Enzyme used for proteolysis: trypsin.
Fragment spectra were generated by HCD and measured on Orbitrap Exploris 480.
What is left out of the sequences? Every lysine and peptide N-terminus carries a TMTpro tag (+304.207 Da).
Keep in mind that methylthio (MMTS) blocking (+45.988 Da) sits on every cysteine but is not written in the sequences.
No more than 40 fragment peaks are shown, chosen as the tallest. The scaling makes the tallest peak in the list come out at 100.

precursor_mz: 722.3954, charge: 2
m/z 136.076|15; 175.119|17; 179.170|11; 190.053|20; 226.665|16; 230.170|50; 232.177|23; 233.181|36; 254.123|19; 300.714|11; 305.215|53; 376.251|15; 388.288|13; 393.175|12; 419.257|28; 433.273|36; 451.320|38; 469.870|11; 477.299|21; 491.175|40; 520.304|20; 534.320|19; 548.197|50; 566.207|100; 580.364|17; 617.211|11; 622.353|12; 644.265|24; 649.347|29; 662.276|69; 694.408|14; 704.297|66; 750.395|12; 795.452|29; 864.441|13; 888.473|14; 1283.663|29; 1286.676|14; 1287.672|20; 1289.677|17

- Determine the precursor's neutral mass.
  1442.776 Da, where the mass equals 2 times (m/z − 1.00728).

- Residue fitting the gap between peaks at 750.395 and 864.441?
  That is a gap of 114.046, so it matches asparagine (N) (residue mass 114.043).

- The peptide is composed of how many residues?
  Its length is 7 residues.

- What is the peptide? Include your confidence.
  NTETNEK (0.99)

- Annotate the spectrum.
  - 305.215: tag ion
- 419.257: b1
- 451.320: y1
- 520.304: b2
- 580.364: y2
- 649.347: b3
- 694.408: y3
- 750.395: b4
- 795.452: y4
- 864.441: b5